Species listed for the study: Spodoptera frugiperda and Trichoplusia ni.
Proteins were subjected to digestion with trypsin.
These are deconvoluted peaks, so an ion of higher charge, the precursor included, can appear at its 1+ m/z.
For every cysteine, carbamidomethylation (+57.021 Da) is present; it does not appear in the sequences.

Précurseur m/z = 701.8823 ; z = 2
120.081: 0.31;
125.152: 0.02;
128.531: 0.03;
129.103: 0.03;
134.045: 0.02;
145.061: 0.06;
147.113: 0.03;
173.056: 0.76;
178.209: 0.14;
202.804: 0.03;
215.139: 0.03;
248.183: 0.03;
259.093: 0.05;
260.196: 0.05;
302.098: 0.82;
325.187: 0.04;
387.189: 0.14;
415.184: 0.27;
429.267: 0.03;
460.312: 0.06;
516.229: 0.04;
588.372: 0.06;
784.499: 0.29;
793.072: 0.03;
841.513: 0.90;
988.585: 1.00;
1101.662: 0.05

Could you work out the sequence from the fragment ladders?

The precursor is at m/z 701.8823, its charge is 2+, and its neutral mass is 1401.750 Da.

The y series goes from the C-terminus, and its starting value is water plus a proton (19.018):
y1 147.113: +128.095 = K
y2 260.196: +113.083 = L/I
y4 460.312: +200.116 = possibly L/I + S, or T + V (order not shown)
y5 588.372: +128.060 = Q
y7 784.499: +196.127 = possibly P + V (order not shown)
y8 841.513: +57.014 = G
y9 988.585: +147.072 = F
y10 1101.662: +113.077 = L/I
End of the y ladder to MH+: 301.10 = possibly D + W (order not shown)

b ions in order from the N-terminus, measured from a proton (1.007):
b? 173.056: +172.049 = possibly D + G (order not shown)
b? 302.098: +129.042 = E
b? 415.184: +113.086 = L/I

Reading, N- to C-terminus: [172.049]ELFG[196.127]Q[200.116]LK (unresolved stretches are given as masses). Each L may be isoleucine.

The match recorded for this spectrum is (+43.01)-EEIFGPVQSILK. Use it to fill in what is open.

The gap of 172.049 is (+43.01)-E, calculated 172.048.
The gap of 196.127 is PV, calculated 196.121.
The gap of 200.116 is SI, calculated 200.116.
Calculated mass 1401.750 Da; observed 1401.750 Da.

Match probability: 0.90
Matched peaks: Imm-F 120.081, y1-H2O 129.103, a1 145.061, y1 147.113, b1 173.056, y2 260.196, b2 302.098, int(PVQ) 325.187, a3 387.189, b3 415.184, y4 460.312, y5 588.372, y7 784.499, y8 841.513, y9 988.585, y10 1101.662